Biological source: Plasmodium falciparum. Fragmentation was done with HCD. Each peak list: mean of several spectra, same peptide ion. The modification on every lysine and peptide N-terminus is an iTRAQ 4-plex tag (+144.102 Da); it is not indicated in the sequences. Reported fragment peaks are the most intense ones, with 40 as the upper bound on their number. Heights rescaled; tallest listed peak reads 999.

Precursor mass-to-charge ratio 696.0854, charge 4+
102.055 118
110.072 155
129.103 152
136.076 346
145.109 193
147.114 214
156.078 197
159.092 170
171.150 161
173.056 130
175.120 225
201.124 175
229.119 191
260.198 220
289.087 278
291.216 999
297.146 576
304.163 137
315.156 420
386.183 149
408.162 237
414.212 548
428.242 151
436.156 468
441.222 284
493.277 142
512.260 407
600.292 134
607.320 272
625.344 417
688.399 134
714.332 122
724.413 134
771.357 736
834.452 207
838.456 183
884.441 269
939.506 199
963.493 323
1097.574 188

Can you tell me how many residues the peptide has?
It has 24 residues.

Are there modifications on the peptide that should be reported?
Modifications to report: none.

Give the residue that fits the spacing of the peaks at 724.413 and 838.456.
Spacing 114.043 -> asparagine (N), residue mass 114.043.

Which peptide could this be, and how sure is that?
- GPDWNGIVVEENDDGTTNVLAHER, confident, 99%

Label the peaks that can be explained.
* 175.120 = y1
* 304.163 = y2
* 441.222 = y3
* 512.260 = y4
* 625.344 = y5
* 724.413 = y6
* 838.456 = y7
* 939.506 = y8
* 1097.574 = y10
* 414.212 = b3
* 600.292 = b4
* 714.332 = b5
* 771.357 = b6
* 884.441 = b7
* 173.056 = internal DG
* 201.124 = internal VE-28
* 229.119 = internal VE
* 102.055 = immonium E
* 110.072 = immonium H
* 159.092 = immonium W
* 145.109 = cleaved tag

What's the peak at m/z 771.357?
What appears at m/z 771.357 is b6, namely the first 6 residues (GPDWNG), charge 1+.

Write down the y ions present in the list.
y1, y2, y3, y4, y5, y6, y7, y8 and y10.